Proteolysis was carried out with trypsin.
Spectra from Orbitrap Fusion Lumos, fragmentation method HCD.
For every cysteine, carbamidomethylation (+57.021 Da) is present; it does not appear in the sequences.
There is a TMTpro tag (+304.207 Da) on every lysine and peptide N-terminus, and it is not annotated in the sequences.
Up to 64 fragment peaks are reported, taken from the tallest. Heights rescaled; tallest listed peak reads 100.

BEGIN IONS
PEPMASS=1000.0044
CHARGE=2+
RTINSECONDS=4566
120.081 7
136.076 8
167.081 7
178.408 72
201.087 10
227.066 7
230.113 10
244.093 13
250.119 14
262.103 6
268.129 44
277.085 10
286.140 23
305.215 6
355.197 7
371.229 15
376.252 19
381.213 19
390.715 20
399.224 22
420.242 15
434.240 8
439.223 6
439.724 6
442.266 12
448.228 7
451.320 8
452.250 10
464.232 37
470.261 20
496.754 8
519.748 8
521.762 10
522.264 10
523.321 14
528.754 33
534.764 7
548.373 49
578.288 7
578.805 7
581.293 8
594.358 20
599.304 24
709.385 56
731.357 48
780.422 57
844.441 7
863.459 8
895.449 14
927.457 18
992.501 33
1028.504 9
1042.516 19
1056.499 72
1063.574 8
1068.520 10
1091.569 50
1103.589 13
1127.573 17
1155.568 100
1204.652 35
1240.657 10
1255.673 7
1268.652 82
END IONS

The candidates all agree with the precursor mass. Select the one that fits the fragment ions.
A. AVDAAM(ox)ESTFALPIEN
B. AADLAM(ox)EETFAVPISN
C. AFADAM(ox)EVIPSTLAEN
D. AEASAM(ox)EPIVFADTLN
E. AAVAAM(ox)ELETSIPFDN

Option C: AFADAM(ox)EVIPSTLAEN. The matched b and y ions number 2 for A, 1 for B, 12 for C, 1 for D and 1 for E.

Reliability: 99%
Peak assignments: {"b8": 1155.568, "b9": 1268.652, "b7": 1056.499, "b5": 780.422, "b4": 709.385, "b8-CH4SO": 1091.569, "y7": 731.357, "internal-PST-H2O": 268.129, "b9-CH4SO": 1204.652, "b7-CH4SO": 992.501, "internal-PSTLAE": 599.304, "internal-PST": 286.140, "internal-IPST": 399.224, "internal-PSTLA": 470.261, "b3": 594.358, "b1": 376.252, "b6": 927.457, "a8": 1127.573, "b2": 523.321, "y2-H2O": 244.093, "a9": 1240.657, "a7": 1028.504, "b6-CH4SO": 863.459, "imm. F": 120.081, "y8": 844.441, "cleaved tag": 305.215, "y2": 262.103}